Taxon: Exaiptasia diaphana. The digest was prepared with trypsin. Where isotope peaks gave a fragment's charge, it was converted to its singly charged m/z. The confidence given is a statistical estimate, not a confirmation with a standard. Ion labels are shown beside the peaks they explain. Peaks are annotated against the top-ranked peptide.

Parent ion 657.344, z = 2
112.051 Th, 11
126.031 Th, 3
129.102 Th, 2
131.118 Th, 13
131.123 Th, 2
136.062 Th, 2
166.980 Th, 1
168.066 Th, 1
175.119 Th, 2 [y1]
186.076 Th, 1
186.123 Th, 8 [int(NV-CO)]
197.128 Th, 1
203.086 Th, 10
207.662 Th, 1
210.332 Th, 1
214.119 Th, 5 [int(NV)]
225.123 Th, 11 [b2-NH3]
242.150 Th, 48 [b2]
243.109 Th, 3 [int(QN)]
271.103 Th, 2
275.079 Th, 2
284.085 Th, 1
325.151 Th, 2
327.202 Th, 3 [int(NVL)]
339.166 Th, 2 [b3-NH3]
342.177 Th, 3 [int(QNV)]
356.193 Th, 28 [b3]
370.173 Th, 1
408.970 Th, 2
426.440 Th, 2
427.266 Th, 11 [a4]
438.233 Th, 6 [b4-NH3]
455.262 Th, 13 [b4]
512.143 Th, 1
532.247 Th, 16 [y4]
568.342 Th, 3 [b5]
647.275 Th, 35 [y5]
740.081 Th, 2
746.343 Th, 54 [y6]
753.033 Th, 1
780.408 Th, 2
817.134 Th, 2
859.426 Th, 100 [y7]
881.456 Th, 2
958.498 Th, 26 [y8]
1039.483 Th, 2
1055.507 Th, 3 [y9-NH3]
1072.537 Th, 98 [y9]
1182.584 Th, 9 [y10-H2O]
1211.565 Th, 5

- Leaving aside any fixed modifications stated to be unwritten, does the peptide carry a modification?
  No modifications to list.

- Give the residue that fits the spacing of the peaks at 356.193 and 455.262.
  The interval measures 99.069 and matches valine (V), residue mass 99.068.

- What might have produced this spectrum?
  LQNVLVDENNR
Match probability: 0.99

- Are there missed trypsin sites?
  The peptide contains none.

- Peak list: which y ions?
  y1, y4, y5, y6, y7, y8 and y9.